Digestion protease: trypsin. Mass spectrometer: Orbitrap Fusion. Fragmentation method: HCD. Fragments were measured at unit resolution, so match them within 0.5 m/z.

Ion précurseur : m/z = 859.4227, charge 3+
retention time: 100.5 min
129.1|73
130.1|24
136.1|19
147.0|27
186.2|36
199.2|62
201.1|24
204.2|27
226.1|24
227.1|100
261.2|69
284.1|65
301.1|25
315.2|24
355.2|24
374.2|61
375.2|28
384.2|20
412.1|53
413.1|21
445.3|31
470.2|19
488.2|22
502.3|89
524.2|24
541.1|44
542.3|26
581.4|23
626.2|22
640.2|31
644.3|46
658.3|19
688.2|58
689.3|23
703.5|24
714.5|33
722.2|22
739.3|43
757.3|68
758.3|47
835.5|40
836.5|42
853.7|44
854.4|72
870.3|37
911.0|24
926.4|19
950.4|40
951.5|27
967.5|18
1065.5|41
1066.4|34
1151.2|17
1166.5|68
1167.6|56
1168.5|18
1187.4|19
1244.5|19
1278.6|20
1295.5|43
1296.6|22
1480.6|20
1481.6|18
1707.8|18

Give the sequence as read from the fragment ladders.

The precursor ion at m/z 859.4227 carries charge 3+, so its neutral mass is 2575.246 Da.

y-ion ladder, read starting at the C-terminus, from H2O plus a proton (19.018):
y1 147.0: +128.0 = K/Q
y2 204.2: +57.2 = G
y3 261.2: +57.0 = G
y4 374.2: +113.0 = L/I
y5 445.3: +71.1 = A
y6 502.3: +57.0 = G
y7 688.2: +185.9 = W
y8 835.5: +147.3 = F
y9 950.4: +114.9 = D
y10 1065.5: +115.1 = D
y11 1166.5: +101.0 = T
y12 1295.5: +129.0 = E
y14 1480.6: +185.1 = a gap that fits A + N, or G + K/Q (order open)
MH+ minus the last y ion: 1095.7 = a gap (residues unknown)

We read the b series from the N-terminus, starting from a proton (1.007):
b2 227.1: +226.1 = a gap that fits E + P, or L/I + L/I (order open)
b3 284.1: +57.0 = G
b? 470.2: +186.1 = a gap that fits W, or A + D, or E + G, or S + V (order open)
b? 541.1: +70.9 = A
b? 757.3: +216.2 = a gap that fits C + L/I, or D + T, or E + S (order open)
b? 870.3: +113.0 = L/I
b? 967.5: +97.2 = P

b 967.5 plus y 1480.6 differs from the neutral mass plus two protons by 129.2 = E

Partial sequence: <gap 226.1>G<gap 186.1>A<gap 216.2>LPE<gap 185.1>ETDDFWGALGG(K/Q). Read L as L or I.

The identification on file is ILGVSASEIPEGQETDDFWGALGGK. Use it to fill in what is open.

IL weighs 226.168, for the gap of 226.1.
VS weighs 186.100, for the gap of 186.1.
SE weighs 216.075, for the gap of 216.2.
GQ weighs 185.080, for the gap of 185.1.
Calculated mass 2575.244 Da; observed 2575.246 Da.

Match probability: 99%
Peak identities: 227.1 [b(2)+], 502.3 [y(6)+], 129.1 [y(1)-H2O+], 261.2 [y(3)+], 1166.5 [y(11)+], 757.3 [b(8)+], 284.1 [b(3)+], 199.2 [a(2)+], 374.2 [y(4)+], 688.2 [y(7)+], 1167.6 [y(11)+ isotope], 541.1 [b(6)+], 739.3 [b(8)-H2O+], 1295.5 [y(12)+], 1065.5 [y(10)+], 835.5 [y(8)+], 950.4 [y(9)+], 870.3 [b(9)+], 186.2 [y(2)-H2O+], 445.3 [y(5)+], 951.5 [y(9)+ isotope], 204.2 [y(2)+], 147.0 [y(1)+], 703.5 [y(13)-H2O++], 355.2 [a(4)+], 689.3 [y(7)+ isotope], 1296.6 [y(12)+ isotope], 1480.6 [y(14)+], 1278.6 [y(12)-NH3+], 1187.4 [b(23)++], 470.2 [b(5)+], 1481.6 [y(14)+ isotope], 967.5 [b(10)+]